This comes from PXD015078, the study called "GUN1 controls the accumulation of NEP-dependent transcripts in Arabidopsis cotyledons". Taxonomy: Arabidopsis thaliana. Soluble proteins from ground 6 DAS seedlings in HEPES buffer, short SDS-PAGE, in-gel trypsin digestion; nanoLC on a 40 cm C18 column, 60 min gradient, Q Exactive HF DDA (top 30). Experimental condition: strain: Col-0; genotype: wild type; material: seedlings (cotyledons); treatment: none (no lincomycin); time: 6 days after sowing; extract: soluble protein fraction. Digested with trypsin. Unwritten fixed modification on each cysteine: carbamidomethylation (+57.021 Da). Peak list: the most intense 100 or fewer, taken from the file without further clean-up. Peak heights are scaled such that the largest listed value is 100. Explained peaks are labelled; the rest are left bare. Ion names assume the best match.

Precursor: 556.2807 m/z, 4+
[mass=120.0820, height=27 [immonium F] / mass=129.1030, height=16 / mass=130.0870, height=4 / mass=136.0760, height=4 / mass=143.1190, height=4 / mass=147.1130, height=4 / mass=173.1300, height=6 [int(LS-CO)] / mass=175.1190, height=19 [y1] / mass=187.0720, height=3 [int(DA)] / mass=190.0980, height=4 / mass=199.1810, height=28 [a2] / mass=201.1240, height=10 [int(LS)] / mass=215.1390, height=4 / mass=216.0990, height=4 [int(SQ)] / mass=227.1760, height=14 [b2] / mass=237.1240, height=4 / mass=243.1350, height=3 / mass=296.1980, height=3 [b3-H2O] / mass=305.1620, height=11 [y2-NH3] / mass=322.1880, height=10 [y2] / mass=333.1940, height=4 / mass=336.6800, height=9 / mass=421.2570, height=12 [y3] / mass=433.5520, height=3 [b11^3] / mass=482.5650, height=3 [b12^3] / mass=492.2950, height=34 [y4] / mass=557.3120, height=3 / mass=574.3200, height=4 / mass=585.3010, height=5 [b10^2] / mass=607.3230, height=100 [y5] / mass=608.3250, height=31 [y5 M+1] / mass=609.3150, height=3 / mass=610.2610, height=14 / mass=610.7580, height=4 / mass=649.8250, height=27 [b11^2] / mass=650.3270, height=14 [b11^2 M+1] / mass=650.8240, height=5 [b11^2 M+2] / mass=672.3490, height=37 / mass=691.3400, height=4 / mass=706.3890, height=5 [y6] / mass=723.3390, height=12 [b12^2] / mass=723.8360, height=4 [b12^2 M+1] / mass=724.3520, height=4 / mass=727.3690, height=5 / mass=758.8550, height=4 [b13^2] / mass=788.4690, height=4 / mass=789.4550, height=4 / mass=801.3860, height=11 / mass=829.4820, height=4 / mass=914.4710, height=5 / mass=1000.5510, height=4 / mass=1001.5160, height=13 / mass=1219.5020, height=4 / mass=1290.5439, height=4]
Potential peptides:
1) ILSQDKEHFAEM[Oxidation]AVDAVFR (prob. 0.99)
Mass error: +4.5 ppm
Matched intensity: 67%
Protein: T-complex protein 1 subunit beta (CCT2, Q940P8)
Protein's organism: Arabidopsis thaliana
Observed mass: 2221.094 Da
Residues whose order the peaks leave open: S3-A10